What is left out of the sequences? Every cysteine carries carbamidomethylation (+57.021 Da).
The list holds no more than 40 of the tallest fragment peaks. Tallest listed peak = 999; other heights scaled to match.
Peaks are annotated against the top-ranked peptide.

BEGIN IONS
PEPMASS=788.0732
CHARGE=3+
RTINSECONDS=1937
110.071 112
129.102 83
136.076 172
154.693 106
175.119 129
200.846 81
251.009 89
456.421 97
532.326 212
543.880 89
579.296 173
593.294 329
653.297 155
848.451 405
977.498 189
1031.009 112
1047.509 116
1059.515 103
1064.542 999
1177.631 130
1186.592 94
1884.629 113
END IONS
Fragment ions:
ion	m/z
y_1	175.119
y_4	532.326
y_7	848.451
y_8	977.498
y_9	1064.542
y_10	1177.631
b_6	653.297
b_10^2+	593.294
y_9-NH3	1047.509
immonium H	110.071
immonium Y	136.076
Suggested sequence: ADTHLDKYQLISESQTPIFR
P(correct): 90%
Formula: C105H164N28O34
Monoisotopic mass: 2361.1965 Da
Share of listed intensity explained: 72%
Cleavages seen: 7 of 19
Taxon: Periplaneta americana
Neutral mass: 2361.198 Da

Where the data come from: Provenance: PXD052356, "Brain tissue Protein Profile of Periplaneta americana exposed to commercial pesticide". This sample is of Periplaneta americana origin. Brain lysate in urea/thiourea buffer, TCEP/DTT reduction, trypsin digestion, desalting; EASY-nLC 1200 with PepMap C18 50 cm column, 60 min gradient; Q Exactive Plus Orbitrap, m/z 350-2000. Experimental condition: material: brain tissue; treatment: commercial pesticide (Laxman Rekha). The proteins underwent trypsin digestion. Which fragmentation method? HCD.